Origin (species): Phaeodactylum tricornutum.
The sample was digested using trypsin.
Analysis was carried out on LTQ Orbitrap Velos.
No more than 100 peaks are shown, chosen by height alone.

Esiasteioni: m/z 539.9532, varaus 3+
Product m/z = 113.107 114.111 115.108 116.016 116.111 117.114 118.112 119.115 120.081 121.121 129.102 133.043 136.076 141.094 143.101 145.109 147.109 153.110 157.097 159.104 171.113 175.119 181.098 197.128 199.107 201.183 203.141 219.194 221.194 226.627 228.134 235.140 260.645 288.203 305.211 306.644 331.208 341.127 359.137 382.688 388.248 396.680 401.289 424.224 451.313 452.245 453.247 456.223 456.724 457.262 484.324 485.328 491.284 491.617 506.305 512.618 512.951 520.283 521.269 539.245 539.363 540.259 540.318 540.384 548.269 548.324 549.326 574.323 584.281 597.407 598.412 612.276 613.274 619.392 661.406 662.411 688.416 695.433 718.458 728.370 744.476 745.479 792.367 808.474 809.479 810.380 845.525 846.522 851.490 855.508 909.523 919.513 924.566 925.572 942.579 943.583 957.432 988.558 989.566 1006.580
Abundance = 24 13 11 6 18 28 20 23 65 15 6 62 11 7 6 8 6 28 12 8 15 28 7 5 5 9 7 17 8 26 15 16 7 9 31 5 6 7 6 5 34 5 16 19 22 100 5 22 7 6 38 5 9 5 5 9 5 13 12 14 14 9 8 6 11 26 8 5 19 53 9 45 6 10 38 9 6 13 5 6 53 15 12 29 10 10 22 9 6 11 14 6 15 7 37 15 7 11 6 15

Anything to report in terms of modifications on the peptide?
Yes. What should be reported: an iTRAQ 8-plex tag on the N-terminus, oxidation on M1, carbamidomethylation on C2 and oxidation on M7.

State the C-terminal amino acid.
The residue is arginine (R).

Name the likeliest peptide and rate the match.
1) (+304.21)-M(+15.99)C(+57.02)PTFIM(+15.99)ILR (prob. 99%)

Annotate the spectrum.
113.107 reporter | 114.111 reporter | 115.108 reporter | 116.111 reporter | 117.114 reporter | 118.112 reporter | 119.115 reporter | 121.121 reporter | 133.043 Imm-C(cam) | 175.119 y1+ | 288.203 y2+ | 305.211 tag ion | 331.208 y5++ | 341.127 int(C(+57.02)PT-H2O) | 359.137 int(C(+57.02)PT) | 401.289 y3+ | 452.245 b1+ | 453.247 b1+ isotope | 484.324 y4-CH4SO+ | 485.328 y4-CH4SO+ isotope | 548.324 y4+ | 549.326 y4+ isotope | 584.281 a2+ | 597.407 y5-CH4SO+ | 598.412 y5-CH4SO+ isotope | 612.276 b2+ | 613.274 b2+ isotope | 661.406 y5+ | 662.411 y5+ isotope | 744.476 y6-CH4SO+ | 745.479 y6-CH4SO+ isotope | 792.367 b4-H2O+ | 808.474 y6+ | 809.479 y6+ isotope | 810.380 b4+ | 845.525 y7-CH4SO+ | 846.522 y7-CH4SO+ isotope | 909.523 y7+ | 942.579 y8-CH4SO+ | 943.583 y8-CH4SO+ isotope | 957.432 b5+ | 988.558 y8-H2O+ | 989.566 y8-H2O+ isotope | 1006.580 y8+

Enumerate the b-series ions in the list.
b1, b2, b4 and b5.

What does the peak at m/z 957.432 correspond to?
Peak at m/z 957.432, assigned b5+: the first 5 residues (MCPTF), charge 1+.

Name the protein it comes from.
Uncharacterized protein (PHATRDRAFT_31339, B7GEJ8), residues 346 to 355.

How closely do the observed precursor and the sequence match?
Error -1.1 ppm vs. calculated m/z 539.9538.